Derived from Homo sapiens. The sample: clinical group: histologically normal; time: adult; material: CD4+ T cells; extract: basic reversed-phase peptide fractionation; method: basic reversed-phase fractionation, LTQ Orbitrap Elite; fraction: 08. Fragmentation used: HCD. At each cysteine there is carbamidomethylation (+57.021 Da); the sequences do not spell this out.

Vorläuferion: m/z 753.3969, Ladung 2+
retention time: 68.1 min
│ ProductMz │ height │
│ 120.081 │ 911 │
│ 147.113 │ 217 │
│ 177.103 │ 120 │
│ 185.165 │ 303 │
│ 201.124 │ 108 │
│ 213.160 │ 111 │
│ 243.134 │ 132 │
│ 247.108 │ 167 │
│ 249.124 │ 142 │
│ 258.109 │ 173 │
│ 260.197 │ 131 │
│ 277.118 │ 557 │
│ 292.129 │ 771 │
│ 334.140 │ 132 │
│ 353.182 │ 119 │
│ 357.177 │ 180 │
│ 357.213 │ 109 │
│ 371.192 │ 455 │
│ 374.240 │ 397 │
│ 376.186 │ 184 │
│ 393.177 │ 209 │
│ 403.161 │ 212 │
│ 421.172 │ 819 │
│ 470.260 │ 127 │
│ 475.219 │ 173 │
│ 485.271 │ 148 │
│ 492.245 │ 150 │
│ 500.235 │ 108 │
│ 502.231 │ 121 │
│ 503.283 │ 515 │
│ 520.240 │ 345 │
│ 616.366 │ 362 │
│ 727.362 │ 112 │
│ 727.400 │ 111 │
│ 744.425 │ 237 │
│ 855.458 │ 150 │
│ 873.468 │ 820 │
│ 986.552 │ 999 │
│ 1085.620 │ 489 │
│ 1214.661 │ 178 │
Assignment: SGFEVIEQIENLK
Conf.: 99%
PTMs: none | Theoretical neutral mass: 1504.7773 Da | Protein match: NK-tumor recognition protein (NKTR, P30414) | Residues: 145-157 | Species: Homo sapiens | Observed mass: 1504.779 Da | Residues the ladder does not order: S1-F3
Peak labels: y8 986.55 | imm F 120.08 | y7 873.47 | b4 421.17 | b3 292.13 | FE internal 277.12 | y4 503.28 | y9 1085.62 | IEQ internal 371.19 | y3 374.24 | y5 616.37 | b5 520.24 | VI-CO internal 185.17 | y6 744.43 | y1 147.11 | b4-H2O 403.16 | a4 393.18 | FEV internal 376.19 | IEN internal 357.18 | y10 1214.66 | EQ internal 258.11 | a5 492.25 | y7-H2O 855.46 | y4-H2O 485.27 | FE-CO internal 249.12 | IE internal 243.13 | GFE internal 334.14 | y2 260.20 | VIEQ internal 470.26 | b5-H2O 502.23 | IEQ-H2O internal 353.18 | VI internal 213.16 | y6-NH3 727.40 | y3-NH3 357.21 | EQIE internal 500.24